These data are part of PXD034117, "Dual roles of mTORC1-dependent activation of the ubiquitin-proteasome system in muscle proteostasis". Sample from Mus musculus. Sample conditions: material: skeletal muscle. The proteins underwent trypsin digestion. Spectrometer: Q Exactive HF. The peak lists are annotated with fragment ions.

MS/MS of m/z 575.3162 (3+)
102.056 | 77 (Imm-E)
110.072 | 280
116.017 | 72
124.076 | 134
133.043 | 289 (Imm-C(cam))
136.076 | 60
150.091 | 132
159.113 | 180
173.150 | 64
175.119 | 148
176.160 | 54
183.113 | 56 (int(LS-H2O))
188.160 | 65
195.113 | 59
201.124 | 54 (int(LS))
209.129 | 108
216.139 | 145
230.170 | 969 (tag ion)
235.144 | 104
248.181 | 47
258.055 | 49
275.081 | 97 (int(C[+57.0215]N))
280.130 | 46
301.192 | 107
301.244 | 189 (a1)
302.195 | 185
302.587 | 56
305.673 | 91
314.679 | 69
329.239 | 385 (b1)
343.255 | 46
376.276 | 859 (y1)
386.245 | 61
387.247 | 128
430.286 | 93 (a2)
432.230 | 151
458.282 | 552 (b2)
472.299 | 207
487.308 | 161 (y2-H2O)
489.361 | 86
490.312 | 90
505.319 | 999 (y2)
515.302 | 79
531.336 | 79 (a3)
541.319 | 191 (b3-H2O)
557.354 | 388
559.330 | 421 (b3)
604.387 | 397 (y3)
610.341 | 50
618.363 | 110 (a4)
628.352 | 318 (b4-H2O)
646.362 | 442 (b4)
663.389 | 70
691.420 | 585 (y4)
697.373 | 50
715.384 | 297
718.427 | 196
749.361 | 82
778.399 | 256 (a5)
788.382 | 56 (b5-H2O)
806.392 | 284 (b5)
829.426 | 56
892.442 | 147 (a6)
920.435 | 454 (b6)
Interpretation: [+229.1629]-VETSC[+57.0215]NLSVEK[+229.1629] (secure)
Modifications: a TMT 6/10/11-plex tag on the N-terminus, carbamidomethylation on C5 and a TMT 6/10/11-plex tag on K11
Formula: C67[13C]8H128N16[15N]2O25S
Precursor mass error: +2.3 ppm
Backbone bonds with an ion: 10 of 10
Protein's organism: Mus musculus
Order not shown by the fragments: none